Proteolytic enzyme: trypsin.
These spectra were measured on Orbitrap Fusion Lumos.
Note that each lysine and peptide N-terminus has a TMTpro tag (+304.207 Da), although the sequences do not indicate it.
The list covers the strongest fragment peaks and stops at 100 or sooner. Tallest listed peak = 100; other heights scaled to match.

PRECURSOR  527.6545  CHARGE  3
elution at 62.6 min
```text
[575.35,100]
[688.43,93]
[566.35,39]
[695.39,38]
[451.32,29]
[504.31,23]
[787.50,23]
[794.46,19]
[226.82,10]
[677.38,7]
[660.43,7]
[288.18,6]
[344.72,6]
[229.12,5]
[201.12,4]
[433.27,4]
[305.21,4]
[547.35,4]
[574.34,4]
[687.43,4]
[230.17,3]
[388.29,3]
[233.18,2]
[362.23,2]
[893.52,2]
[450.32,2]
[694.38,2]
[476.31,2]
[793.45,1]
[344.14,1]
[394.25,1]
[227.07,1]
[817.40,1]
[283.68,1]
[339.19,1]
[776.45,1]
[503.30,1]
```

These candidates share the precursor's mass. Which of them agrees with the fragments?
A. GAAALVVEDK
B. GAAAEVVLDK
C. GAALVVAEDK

The answer is GAAALVVEDK, option A. A count of matched b and y ions gives 12 for A, 7 for B and 7 for C.

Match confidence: very strong, 99%
What each peak is: 201.12: int. VE-CO, 229.12: int. VE, 283.68: y2++, 305.21: tag ion, 339.19: y3-H2O++, 344.14: int. VED, 362.23: b1+, 433.27: b2+, 451.32: y1+, 476.31: a3+, 504.31: b3+, 547.35: a4+, 566.35: y2+, 575.35: b4+, 660.43: a5+, 677.38: y3-H2O+, 688.43: b5+, 695.39: y3+, 776.45: y4-H2O+, 787.50: b6+, 794.46: y4+, 893.52: y5+